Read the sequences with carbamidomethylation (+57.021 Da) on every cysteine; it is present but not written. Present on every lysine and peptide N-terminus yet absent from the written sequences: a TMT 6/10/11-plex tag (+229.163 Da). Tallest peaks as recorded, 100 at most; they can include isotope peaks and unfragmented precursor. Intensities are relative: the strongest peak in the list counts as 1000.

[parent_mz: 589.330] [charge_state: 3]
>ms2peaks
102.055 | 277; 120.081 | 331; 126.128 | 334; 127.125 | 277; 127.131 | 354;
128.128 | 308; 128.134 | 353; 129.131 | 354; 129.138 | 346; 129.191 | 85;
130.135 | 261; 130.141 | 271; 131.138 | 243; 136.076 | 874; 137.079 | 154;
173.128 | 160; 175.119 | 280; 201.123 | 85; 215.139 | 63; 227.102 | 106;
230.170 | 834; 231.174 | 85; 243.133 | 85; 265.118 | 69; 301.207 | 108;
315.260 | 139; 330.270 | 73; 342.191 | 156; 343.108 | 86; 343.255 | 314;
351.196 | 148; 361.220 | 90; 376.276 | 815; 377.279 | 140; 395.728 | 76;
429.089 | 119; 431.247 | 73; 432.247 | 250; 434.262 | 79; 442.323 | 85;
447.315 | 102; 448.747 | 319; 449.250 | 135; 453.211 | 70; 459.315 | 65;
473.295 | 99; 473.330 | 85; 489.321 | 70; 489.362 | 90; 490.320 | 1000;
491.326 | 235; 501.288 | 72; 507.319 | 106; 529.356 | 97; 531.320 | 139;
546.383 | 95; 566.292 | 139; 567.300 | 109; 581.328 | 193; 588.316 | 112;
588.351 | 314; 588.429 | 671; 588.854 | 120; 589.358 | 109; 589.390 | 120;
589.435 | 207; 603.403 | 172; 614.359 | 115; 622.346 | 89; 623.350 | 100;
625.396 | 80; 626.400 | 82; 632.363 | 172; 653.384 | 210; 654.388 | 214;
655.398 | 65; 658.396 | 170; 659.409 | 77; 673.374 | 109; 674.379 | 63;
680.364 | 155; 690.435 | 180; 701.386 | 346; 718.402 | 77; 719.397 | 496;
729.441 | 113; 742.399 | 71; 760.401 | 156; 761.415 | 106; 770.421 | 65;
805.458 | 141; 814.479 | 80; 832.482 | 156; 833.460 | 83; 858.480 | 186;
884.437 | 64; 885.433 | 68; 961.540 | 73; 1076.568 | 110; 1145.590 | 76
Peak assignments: y1 = 376.276, y2 = 490.320, y3 = 603.403, y4 = 690.435, y5 = 805.458, b1 = 301.207, b2 = 432.247, b3 = 531.320, b4 = 632.363, b5 = 719.397, b6 = 832.482, y2-17 = 473.295, b4-18 = 614.359, b5-18 = 701.386, b6-18 = 814.479, immonium E = 102.055, intact tag = 230.170, tag reporter = 126.128, tag reporter = 127.125, tag reporter = 127.131, tag reporter = 128.128, tag reporter = 128.134, tag reporter = 129.131, tag reporter = 129.138, tag reporter = 130.135, tag reporter = 130.141, tag reporter = 131.138, intact tag isotope = 231.174, y1 isotope = 377.279, y2 isotope = 491.326
Rank 1: AMVTSLEDSLNK 99%
Mods: only the fixed ones | Molecular formula: C70[13C]8H134N16[15N]2O25S | Protein's organism: Rattus norvegicus

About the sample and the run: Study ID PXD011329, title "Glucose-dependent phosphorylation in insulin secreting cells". Sample species: Rattus norvegicus. Sample details: strain: INS-1E; material: cell lysate; medium: Krebs-Ringer bicarbonate HEPES buffer; multiplexed conditions: high glucose 16.7 mM and low glucose 2.5 mM at 5, 30 and 60 min. The protein sample was treated with trypsin for digestion. MS/MS acquired on LTQ Orbitrap Elite.